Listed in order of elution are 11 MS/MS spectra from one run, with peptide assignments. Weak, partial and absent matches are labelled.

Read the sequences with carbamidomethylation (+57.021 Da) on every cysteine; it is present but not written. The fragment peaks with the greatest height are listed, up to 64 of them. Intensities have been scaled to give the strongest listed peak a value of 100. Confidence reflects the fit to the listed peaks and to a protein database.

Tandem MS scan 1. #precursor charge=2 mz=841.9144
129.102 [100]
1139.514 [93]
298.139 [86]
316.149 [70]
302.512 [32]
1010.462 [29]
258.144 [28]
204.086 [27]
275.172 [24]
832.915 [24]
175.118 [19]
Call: VSEVKECYNQAVQK via the M+1 peak
Confidence in the match: highly likely
Monoisotopic mass: 1680.8141 Da | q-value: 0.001 | Stretches of unproven order: V1-E3, V4-K5, C7-V12, Q13-K14
Ions assigned: y1-H2O 129.102, y2-NH3 258.144, y2 275.172, b3-H2O 298.139, b3 316.149, p-NH3²⁺ 832.915, y8 1010.462, y9 1139.514

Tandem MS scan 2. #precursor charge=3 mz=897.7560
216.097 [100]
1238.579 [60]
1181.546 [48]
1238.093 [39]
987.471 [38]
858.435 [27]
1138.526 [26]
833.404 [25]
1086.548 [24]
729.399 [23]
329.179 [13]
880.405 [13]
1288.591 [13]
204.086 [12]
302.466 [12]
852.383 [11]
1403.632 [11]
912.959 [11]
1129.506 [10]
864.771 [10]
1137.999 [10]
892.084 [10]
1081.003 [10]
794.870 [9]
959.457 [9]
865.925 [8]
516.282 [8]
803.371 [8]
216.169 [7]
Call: SQLSDNEAEKGKDSDVEENVNNLR via the M+1 peak
Confidence in the match: highly likely
Monoisotopic mass: 2689.2427 Da | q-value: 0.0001 | Stretches of unproven order: S1-Q2, D5-K10, G11-K12, S14-D15, N19-V20, N21-R24
Ions assigned: b2 216.097, b3 329.179, y4 516.282, y6 729.399, y14²⁺ 794.870, b16²⁺ 852.383, y7 858.435, y8 987.471, y9 1086.548, y20-NH3²⁺ 1129.506, y20²⁺ 1137.999, y21²⁺ 1181.546, y22²⁺ 1238.093, y11 1288.591, y12 1403.632

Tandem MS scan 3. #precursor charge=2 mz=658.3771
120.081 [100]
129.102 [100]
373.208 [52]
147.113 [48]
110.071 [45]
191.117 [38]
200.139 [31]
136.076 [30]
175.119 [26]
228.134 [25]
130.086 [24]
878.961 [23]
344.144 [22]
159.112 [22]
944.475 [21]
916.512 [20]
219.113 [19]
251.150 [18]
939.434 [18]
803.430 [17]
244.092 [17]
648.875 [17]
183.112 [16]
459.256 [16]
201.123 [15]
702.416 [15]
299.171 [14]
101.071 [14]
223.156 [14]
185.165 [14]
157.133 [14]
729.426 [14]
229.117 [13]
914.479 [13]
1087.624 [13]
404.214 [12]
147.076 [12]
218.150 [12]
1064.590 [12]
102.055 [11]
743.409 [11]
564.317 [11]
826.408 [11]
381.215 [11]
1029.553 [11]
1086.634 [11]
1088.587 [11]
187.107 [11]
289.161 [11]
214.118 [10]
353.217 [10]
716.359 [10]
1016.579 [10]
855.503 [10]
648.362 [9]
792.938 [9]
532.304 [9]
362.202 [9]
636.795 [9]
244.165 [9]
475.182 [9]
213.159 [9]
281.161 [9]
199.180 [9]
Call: QVAVIAEQLSQK via the M+2 peak
Confidence in the match: almost certain
Monoisotopic mass: 1312.7351 Da | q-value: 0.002 | Stretches of unproven order: Q1-V2, A6-L9, S10-Q11
Ions assigned: a1 101.071, immonium E 102.055, y1-H2O 129.102, y1-NH3 130.086, y1 147.113, a2 200.139, b2 228.134, b3-H2O 281.161, b3 299.171, y3 362.202, b4-NH3 381.215, p-H2O²⁺ 648.362, y7 803.430, y8 916.512

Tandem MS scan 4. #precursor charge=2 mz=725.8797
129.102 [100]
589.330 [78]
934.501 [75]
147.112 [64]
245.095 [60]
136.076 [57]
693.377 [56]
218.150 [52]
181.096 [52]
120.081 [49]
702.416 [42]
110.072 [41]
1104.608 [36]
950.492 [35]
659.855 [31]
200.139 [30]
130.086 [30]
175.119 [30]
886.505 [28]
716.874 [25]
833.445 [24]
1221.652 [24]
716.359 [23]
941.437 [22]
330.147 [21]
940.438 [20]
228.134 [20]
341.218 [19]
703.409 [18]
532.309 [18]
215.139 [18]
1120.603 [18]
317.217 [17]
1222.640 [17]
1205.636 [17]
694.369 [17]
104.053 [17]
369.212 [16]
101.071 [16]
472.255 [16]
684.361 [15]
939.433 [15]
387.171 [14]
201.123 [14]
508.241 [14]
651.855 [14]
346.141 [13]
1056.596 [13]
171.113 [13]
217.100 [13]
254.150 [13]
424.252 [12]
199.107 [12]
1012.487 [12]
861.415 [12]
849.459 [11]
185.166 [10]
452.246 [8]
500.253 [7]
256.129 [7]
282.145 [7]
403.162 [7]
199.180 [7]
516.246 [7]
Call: M[Oxidation]PTGITMIGSQVAK via the M+1 peak
Confidence in the match: almost certain
Monoisotopic mass: 1448.7367 Da | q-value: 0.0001 | Stretches of unproven order: S10-Q11
Ions assigned: immonium Q 101.071, immonium M 104.053, y1-H2O 129.102, y1-NH3 130.086, y1 147.112, int. GI 171.113, b2-CH4SO 181.096, int. PT 199.107, y2-H2O 200.139, y2-NH3 201.123, int. IT 215.139, a2 217.100, y2 218.150, int. QV 228.134, b2 245.095, int. PTG 256.129, b3-CH4SO 282.145, y3 317.217, b3 346.141, int. PTGI 369.212, b4 403.162, b5-CH4SO 452.246, b5 516.246, y5 532.309, y6 589.330, y13²⁺ 651.855, p-CH4SO²⁺ 693.377, y7 702.416, p-H2O²⁺ 716.359, y8 833.445, b8 861.415, y9 934.501, y11 1104.608

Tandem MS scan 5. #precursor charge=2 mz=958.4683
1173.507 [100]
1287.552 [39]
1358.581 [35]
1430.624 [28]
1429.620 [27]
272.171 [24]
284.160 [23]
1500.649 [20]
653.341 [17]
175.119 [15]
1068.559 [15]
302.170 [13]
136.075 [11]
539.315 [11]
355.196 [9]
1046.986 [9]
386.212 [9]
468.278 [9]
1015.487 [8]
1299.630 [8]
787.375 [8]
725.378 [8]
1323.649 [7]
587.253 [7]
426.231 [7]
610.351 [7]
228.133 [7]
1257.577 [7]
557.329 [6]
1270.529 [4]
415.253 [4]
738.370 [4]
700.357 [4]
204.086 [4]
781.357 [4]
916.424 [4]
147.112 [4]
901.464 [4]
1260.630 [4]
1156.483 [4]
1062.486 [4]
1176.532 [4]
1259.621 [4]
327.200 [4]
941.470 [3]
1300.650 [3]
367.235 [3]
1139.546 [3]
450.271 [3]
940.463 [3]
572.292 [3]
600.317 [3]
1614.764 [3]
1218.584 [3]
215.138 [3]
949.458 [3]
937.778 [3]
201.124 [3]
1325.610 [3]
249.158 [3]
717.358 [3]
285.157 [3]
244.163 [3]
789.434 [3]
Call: TSILAAANPCESQWNPR via the M+1 peak
Confidence in the match: almost certain
Monoisotopic mass: 1913.9054 Da | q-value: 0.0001 | Stretches of unproven order: T1-I3, P9-C10
Ions assigned: y1 175.119, int. SI 201.124, y2 272.171, b3-H2O 284.160, b3 302.170, int. LAAA 327.200, y3 386.212, b4 415.253, b5-H2O 468.278, b6-H2O 539.315, b6 557.329, y4 572.292, y9²⁺ 587.253, b7-H2O 610.351, y5 700.357, b8-NH3 725.378, y6 787.375, y7 916.424, y9-NH3 1156.483, y9 1173.507, y10-NH3 1270.529, y10 1287.552, b13-H2O 1325.610, y11 1358.581, y12 1429.620, y12 13C 1430.624, y13 1500.649

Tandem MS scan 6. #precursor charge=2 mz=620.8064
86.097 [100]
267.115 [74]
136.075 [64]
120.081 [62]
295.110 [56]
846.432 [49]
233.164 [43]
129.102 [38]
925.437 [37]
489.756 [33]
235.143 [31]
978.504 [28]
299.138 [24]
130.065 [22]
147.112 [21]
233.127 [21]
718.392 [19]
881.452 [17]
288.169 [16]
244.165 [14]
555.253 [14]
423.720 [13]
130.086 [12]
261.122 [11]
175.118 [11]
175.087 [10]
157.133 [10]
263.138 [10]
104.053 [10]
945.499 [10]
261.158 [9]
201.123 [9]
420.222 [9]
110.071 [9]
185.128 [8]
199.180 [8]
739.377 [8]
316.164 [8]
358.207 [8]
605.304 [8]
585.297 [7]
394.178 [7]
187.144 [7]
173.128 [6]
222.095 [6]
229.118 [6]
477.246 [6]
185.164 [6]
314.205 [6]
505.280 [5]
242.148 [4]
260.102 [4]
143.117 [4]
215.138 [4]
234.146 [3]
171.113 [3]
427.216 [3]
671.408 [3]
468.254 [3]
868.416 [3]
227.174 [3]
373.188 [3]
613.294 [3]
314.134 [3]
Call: LW[Oxidation]GESFFNPK
Confidence in the match: more likely than not
Ions assigned: immonium L/I 86.097, immonium F 120.081, y1-H2O 129.102, y1-NH3 130.086, y1 147.112, y2 244.165, a2 288.169, b2 316.164, y3 358.207, b3 373.188, y4 505.280, y9-H2O²⁺ 555.253, y6 739.377, y7 868.416, y8 925.437

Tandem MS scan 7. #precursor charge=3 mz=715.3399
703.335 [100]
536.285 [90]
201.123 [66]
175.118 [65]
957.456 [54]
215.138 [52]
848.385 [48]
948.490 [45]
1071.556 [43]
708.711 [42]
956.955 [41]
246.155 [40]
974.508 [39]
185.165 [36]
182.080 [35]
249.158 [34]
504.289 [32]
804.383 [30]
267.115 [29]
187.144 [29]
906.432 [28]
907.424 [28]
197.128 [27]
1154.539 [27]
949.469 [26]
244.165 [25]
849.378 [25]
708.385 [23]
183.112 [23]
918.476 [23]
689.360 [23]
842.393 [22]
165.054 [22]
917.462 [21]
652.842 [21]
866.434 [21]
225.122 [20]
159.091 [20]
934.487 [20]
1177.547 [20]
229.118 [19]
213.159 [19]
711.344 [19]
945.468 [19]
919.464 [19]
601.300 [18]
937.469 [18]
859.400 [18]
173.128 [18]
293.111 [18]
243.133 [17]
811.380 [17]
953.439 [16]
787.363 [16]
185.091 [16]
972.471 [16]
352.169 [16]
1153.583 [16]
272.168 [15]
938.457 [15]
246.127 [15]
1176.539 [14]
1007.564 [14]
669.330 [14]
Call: DPPCEEDVARLLERCQR via the M+1 peak
Confidence in the match: about even
Ions assigned: y1 175.118, a2 185.091, y4-H2O 601.300, y11²⁺ 708.385, y15-H2O²⁺ 956.955, y15-NH3²⁺ 957.456, y7 974.508

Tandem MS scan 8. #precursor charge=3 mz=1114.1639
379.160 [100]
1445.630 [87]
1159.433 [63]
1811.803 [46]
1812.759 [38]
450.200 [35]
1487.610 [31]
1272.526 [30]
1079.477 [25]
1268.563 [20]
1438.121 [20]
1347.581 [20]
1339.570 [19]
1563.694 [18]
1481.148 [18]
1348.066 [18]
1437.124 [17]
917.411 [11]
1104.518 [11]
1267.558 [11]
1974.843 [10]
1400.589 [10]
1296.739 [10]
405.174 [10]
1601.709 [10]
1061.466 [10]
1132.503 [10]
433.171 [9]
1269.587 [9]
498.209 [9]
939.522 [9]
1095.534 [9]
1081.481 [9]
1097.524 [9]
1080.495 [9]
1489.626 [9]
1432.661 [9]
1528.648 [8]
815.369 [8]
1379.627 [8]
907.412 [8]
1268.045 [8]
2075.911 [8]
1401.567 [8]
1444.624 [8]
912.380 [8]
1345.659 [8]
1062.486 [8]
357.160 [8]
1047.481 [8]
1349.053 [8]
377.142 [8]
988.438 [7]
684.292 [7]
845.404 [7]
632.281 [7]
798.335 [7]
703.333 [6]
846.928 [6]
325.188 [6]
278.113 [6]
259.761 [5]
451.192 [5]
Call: TNYAPVCGTDGKTYPNLSQLSCNNWCYR via the M+1 peak
Confidence in the match: almost certain
Monoisotopic mass: 3338.4543 Da | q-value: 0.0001 | Stretches of unproven order: T1-Y3, P5-V6, G8-K12, P15-L17, S21-C22, C26-R28
Ions assigned: int. NY 278.113, int. PNL 325.188, int. PVC 357.160, b3 379.160, b4-NH3 433.171, b4 450.200, y3 498.209, y4 684.292, y5 798.335, y6 912.380, y8 1159.433, y21²⁺ 1267.558, y9 1272.526, y22²⁺ 1347.581, y10 1400.589, y24-NH3²⁺ 1437.124, y24²⁺ 1445.630, y25²⁺ 1481.148, y11 1487.610, b14 1528.648, y14 1811.803, y15 1974.843, y16 2075.911

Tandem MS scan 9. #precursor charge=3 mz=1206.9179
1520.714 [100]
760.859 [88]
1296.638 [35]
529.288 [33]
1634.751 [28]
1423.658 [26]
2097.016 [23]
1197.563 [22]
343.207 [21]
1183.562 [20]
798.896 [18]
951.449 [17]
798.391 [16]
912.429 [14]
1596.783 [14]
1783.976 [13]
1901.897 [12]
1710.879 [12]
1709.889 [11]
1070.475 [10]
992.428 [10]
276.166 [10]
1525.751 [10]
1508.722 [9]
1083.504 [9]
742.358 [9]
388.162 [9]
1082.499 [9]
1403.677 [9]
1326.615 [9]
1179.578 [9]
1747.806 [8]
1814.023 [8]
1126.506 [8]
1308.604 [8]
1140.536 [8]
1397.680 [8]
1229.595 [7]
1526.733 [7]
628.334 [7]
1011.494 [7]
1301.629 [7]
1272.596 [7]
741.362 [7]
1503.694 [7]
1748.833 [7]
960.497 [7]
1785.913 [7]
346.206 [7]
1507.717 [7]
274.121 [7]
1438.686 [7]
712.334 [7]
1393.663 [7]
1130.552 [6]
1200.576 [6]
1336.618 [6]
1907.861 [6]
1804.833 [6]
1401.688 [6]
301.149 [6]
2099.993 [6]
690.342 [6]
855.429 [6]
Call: GVGLSTHSDSELITQALCLNPPEGEVNGPDWPAR via the M+2 peak
Confidence in the match: almost certain
Monoisotopic mass: 3615.7264 Da | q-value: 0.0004 | Stretches of unproven order: G1-E11, P29-D30, P32-R34
Ions assigned: int. LC 274.121, int. TQA 301.149, y3 343.207, int. CLN 388.162, y4 529.288, b14-H2O²⁺ 690.342, y13²⁺ 712.334, y6 741.362, y14²⁺ 760.859, y7 798.391, b16²⁺ 798.896, b17²⁺ 855.429, y8 912.429, y9 1011.494, b11 1070.475, y10 1140.536, b12 1183.562, y11 1197.563, p-NH3³⁺ 1200.576, b13 1296.638, y12-H2O 1308.604, y12 1326.615, b14 1397.680, b27-NH3²⁺ 1401.688, y13 1423.658, b28²⁺ 1438.686, y14-NH3 1503.694, b15-H2O 1507.717, b15-NH3 1508.722, y14 1520.714, b15 1525.751, b16 1596.783, y15 1634.751, b17 1709.889, b17 13C 1710.879, y16 1747.806, y17 1907.861, b20 2097.016

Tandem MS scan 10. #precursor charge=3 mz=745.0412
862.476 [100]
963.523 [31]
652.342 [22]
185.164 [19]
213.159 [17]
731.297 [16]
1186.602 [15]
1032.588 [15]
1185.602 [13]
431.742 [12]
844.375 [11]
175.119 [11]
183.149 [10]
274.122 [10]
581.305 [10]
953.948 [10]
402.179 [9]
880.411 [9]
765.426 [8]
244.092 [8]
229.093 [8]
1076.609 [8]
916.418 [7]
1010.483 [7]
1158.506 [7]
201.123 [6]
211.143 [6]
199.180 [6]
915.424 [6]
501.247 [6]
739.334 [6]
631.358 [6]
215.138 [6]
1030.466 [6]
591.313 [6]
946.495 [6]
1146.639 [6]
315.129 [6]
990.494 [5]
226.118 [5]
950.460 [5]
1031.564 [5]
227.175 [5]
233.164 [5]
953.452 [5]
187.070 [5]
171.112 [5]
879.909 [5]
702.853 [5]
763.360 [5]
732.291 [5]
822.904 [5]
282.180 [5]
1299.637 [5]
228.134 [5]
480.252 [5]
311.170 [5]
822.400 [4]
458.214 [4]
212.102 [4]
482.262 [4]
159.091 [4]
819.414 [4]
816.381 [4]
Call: VIIFDASWN[Deamidated]PSHDVQSIFR via the M+1 peak
Confidence in the match: about even
Next best: VIIFDASWNPSHDVQSIFR via the M+2 peak, less likely
The 1 Da shift has two readings: isotope or deamidation.
Ions assigned under the best match: immonium W 159.091, y1 175.119, a2 185.164, b2 213.159, y14²⁺ 822.904, y15²⁺ 880.411, y16²⁺ 953.948, y17²⁺ 1010.483, y10 1185.602, y10 13C 1186.602

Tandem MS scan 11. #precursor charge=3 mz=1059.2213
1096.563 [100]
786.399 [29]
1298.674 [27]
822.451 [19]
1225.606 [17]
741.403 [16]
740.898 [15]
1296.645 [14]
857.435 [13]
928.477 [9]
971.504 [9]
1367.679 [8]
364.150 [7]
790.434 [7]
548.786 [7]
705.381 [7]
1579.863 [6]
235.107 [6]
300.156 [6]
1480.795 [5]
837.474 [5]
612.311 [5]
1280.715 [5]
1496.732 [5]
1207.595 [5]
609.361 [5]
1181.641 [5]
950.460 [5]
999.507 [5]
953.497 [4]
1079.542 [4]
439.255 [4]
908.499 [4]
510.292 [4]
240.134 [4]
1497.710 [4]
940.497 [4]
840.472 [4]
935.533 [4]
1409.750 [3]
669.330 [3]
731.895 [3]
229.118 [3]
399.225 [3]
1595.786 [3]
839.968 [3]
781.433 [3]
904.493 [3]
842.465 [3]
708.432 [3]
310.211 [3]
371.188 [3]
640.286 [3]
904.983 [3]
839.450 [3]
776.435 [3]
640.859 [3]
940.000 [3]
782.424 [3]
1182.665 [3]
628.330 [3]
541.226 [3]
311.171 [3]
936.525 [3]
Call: EKLQEITEPIVEAVVEAAEPAAAPEENAVK via the M+1 peak
Confidence in the match: almost certain
Monoisotopic mass: 3173.6344 Da | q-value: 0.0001 | Stretches of unproven order: E1-E5, I6-T7, P9-I10, P24-K30
Ions assigned: int. VE 229.118, b2-H2O 240.134, int. VEA 300.156, int. PIV 310.211, int. PAAA 311.171, int. VEAV 399.225, int. EPIV 439.255, int. PIVEA 510.292, int. PEENA 541.226, y11²⁺ 548.786, int. PIVEAV 609.361, b5 628.330, b11²⁺ 640.859, b12²⁺ 705.381, b13-H2O²⁺ 731.895, b13²⁺ 740.898, b13²⁺ 13C 741.403, b14-H2O²⁺ 781.433, y7 786.399, b14²⁺ 790.434, b15²⁺ 839.968, b15²⁺ 13C 840.472, b7 842.465, y8 857.435, b16²⁺ 904.493, y9 928.477, b17²⁺ 940.000, b17²⁺ 13C 940.497, b8-H2O 953.497, b8 971.504, y10 999.507, y11-NH3 1079.542, y11 1096.563, b10 1181.641, y12-H2O 1207.595, y12 1225.606, b11 1280.715, y13 1296.645, y14 1367.679, b12 1409.750, b13 1480.795, y15 1496.732, b14 1579.863, y16 1595.786

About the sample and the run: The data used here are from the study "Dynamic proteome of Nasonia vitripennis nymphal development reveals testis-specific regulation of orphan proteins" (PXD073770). Sample from Nasonia vitripennis. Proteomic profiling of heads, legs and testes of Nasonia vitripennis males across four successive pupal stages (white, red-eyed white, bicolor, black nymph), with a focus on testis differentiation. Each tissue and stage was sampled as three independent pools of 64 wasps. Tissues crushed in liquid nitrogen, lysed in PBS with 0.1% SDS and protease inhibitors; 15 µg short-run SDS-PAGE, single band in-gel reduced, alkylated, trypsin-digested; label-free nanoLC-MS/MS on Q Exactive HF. Proteins were subjected to digestion with trypsin. Spectra were acquired on Q Exactive HF.